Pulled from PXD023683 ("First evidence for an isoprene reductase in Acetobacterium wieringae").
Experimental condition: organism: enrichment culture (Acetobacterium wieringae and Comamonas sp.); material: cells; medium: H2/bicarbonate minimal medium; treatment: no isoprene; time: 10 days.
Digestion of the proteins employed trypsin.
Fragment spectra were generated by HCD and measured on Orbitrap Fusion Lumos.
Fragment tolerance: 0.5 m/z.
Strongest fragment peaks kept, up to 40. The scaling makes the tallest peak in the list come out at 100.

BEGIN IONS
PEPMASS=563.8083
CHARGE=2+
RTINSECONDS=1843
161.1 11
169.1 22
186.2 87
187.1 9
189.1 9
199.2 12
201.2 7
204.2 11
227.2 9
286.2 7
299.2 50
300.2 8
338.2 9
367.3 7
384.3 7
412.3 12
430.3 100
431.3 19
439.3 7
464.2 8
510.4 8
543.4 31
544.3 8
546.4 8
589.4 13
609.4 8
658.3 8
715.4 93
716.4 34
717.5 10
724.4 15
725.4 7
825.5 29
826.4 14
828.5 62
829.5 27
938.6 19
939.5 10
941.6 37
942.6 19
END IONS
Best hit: GQLIGDIPEGK
Confidence in the match: almost certain
Modified residues: none
Monoisotopic mass: 1125.6030 Da
Share of listed intensity explained: 72%
Assignments: b2-NH3 169.1, b2 186.2, y2 204.2, b3 299.2, a4 384.3, b4 412.3, y4 430.3, y4 M+1 431.3, y5 543.4, y5 M+1 544.3, y6 658.3, y7 715.4, y7 M+1 716.4, y8 828.5, y8 M+1 829.5, y9 941.6, y9 M+1 942.6